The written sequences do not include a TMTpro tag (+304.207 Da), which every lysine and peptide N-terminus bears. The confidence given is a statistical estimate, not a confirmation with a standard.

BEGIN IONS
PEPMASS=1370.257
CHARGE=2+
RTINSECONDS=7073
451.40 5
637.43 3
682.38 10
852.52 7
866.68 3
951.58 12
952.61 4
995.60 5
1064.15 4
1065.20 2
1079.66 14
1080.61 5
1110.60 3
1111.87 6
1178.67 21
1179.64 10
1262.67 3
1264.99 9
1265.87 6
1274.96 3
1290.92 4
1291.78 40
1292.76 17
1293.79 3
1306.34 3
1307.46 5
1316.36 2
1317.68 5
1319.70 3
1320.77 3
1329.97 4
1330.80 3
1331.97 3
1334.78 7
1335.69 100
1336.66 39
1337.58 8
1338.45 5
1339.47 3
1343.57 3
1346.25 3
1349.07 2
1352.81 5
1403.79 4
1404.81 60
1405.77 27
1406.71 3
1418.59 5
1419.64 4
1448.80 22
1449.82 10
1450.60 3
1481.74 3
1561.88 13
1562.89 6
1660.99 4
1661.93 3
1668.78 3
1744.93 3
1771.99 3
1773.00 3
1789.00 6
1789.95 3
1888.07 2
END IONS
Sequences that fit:
#1 DFDGLVQVIIPQDESAASVK (secure, 99%)
Elemental formula: C110[13C]14H201N25[15N]4O39 | Calculated mass: 2738.4988 Da | Bonds covered: 12 of 19 | Taxon: Homo sapiens | Order taken from the database: D1-D3, G4-L5, P11-Q12, S15-A17, S18-V19
Peaks accounted for: y1 = 451.40, y3 = 637.43, b3 = 682.38, b5 = 852.52, y6 = 866.68, b6 = 951.58, b6 isotope = 952.61, y7 = 995.60, b7 = 1079.66, b7 isotope = 1080.61, y8 = 1110.60, b8 = 1178.67, b8 isotope = 1179.64, b9 = 1291.78, b9 isotope = 1292.76, y10-H2O = 1317.68, y10 = 1335.69, y10 isotope = 1336.66, b10 = 1404.81, b10 isotope = 1405.77, y11 = 1448.80, y11 isotope = 1449.82, y12 = 1561.88, y12 isotope = 1562.89, y13 = 1660.99, y13 isotope = 1661.93, b13 = 1744.93, y14-NH3 = 1771.99, y14-NH3 isotope = 1773.00, y14 = 1789.00, y14 isotope = 1789.95, y15 = 1888.07

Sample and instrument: The sample originates from Homo sapiens. Recorded for this sample: strain: HEK293T; material: cultured cells; extract: AHA-labelled newly synthesized proteins, streptavidin enrichment. Digested with trypsin. Spectra from Orbitrap Fusion Lumos, fragmentation method CID. Fragments were measured at unit resolution, so match them within 0.5 m/z.